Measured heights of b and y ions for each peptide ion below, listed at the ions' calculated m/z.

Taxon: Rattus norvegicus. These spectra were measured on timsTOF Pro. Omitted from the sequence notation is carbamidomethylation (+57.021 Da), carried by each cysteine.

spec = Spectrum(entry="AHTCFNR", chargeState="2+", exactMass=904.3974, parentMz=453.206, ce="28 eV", peaks={209.10: (21.3, "b2"), 310.15: (27.4, "b3"), 436.23: (20.9, "y3"), 470.18: (12.5, "b4"), 596.26: (52.8, "y4"), 617.25: (17.9, "b5"), 697.31: (100.0, "y5"), 834.37: (55.1, "y6")})

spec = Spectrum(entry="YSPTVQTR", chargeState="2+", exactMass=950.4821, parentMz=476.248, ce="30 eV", peaks={276.17: (14.0, "y2"), 404.23: (5.9, "y3"), 503.29: (24.2, "y4"), 604.34: (100.0, "y5"), 676.33: (21.4, "b6"), 701.39: (96.6, "y6"), 788.43: (21.7, "y7")})

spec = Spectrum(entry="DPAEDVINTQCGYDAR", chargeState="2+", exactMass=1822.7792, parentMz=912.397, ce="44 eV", peaks={246.16: (52.8, "y2"), 413.17: (100.0, "b4"), 528.19: (89.6, "b5"), 581.27: (99.1, "y5"), 627.26: (17.9, "b6"), 741.30: (68.8, "y6"), 869.36: (61.3, "y7"), 1084.45: (68.8, "y9")})

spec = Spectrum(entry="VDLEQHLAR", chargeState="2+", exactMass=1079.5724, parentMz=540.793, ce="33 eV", peaks={246.16: (69.2, "y2"), 328.19: (53.3, "b3"), 359.24: (75.0, "y3"), 496.30: (100.0, "y4"), 624.36: (64.2, "y5"), 722.35: (7.5, "b6"), 753.40: (70.8, "y6"), 866.48: (28.3, "y7"), 981.51: (74.2, "y8")})

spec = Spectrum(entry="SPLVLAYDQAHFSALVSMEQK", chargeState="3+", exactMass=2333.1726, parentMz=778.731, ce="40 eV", peaks={298.18: (46.7, "b3"), 397.24: (51.4, "b4"), 510.33: (51.4, "b5"), 622.29: (43.8, "y5"), 721.35: (45.7, "y6"), 834.44: (44.8, "y7"), 877.41: (57.1, "y15++"), 905.48: (39.0, "y8"), 912.93: (98.1, "y16++"), 969.47: (83.8, "y17++"), 992.51: (40.9, "y9"), 1019.01: (100.0, "y18++"), 1075.55: (83.8, "y19++"), 1139.58: (49.5, "y10")})